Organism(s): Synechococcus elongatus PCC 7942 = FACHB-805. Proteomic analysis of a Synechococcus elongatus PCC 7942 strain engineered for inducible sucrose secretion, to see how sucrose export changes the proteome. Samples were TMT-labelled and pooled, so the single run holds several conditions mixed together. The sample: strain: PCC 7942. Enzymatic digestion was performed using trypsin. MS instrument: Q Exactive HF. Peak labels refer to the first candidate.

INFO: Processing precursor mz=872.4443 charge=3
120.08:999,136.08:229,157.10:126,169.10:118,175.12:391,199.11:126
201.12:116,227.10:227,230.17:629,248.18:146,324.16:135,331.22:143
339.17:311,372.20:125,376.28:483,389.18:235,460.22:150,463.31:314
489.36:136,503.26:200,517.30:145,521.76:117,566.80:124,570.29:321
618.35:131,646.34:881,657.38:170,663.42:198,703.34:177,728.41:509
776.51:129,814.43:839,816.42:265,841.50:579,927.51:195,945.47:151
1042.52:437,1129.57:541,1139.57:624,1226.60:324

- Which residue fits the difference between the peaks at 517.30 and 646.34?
  The step is 129.04; glutamate (E) has residue mass 129.04 and matches it.

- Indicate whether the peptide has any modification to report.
  Reportable modification: yes; a TMT 6/10/11-plex tag on the N-terminus.

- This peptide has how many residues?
  Length: 21 residues.

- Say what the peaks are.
  175.12 is y1, 503.26 is y4, 703.34 is y6, 816.42 is y7, 945.47 is y8, 1042.52 is y9, 521.76 is y9++, 1139.57 is y10, 570.29 is y10++, 1226.60 is y11, 331.22 is b1, 517.30 is b2, 646.34 is b3, 814.43 is b5, 927.51 is b6, 1129.57 is b8, 618.35 is a3, 169.10 is int(PA), 199.11 is int(EP-CO), 201.12 is int(IS), 227.10 is int(EP), 324.16 is int(PPE), 120.08 is imm(F), 230.17 is cleaved tag

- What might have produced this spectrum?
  {"(+229.16)-TWEPAISDFLSPPELAEAQER": "secure"}
Likely also present: (+229.16)-DVVNAIPYQAIQQGLLTVSK(+229.16) (3+), giving 376.28 is y1, 463.31 is y2, 657.38 is b4, 663.42 is y4, 728.41 is b5, 776.51 is y5, 841.50 is b6